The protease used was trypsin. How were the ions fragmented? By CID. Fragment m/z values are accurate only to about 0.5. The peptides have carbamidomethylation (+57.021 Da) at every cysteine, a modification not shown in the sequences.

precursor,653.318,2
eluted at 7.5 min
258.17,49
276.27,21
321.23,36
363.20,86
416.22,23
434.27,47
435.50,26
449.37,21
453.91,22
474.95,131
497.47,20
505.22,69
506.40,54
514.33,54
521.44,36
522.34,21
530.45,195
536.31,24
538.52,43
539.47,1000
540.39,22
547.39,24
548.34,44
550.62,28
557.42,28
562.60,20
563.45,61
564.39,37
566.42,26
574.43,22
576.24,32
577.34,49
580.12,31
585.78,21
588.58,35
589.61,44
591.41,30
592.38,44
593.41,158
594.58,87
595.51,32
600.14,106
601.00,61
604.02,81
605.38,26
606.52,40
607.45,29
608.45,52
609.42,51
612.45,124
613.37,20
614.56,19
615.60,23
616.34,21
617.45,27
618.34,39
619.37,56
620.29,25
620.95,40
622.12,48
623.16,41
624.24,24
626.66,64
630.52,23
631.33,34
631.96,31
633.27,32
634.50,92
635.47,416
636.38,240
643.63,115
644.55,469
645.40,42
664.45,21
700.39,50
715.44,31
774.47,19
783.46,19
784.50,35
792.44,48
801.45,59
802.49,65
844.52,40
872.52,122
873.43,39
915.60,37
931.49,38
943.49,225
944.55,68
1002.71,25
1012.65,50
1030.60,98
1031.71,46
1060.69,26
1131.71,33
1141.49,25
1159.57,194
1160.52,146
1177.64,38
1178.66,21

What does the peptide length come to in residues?
The peptide has 12 residues.

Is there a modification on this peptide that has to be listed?
No modification to report.

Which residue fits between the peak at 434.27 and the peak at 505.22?
It works out to 70.95, which fits alanine (A) (residue mass 71.04).

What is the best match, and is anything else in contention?
VEEREGTAASEK (prob. 0.99)

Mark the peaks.
258.17 → y2-H2O
276.27 → y2
363.20 → y3
416.22 → y4-H2O
434.27 → y4
474.95 → y9^2
505.22 → y5
514.33 → b4
530.45 → y10-H2O^2
539.47 → y10^2
604.02 → y11^2
644.55 → parent-H2O^2
700.39 → b6
774.47 → y8-H2O
783.46 → b7-H2O
792.44 → y8
801.45 → b7
872.52 → b8
873.43 → b8+i
931.49 → y9-NH3
943.49 → b9
944.55 → b9+i
1030.60 → b10
1031.71 → b10+i
1141.49 → b11-H2O
1159.57 → b11
1160.52 → b11+i

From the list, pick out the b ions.
b4, b6, b7, b8, b9, b10 and b11.

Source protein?
2,3-diketo-5-methylthiopentyl-1-phosphate enolase (mtnW, O31666), residues 54 to 65.

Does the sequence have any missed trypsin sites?
The peptide has 1, after R4.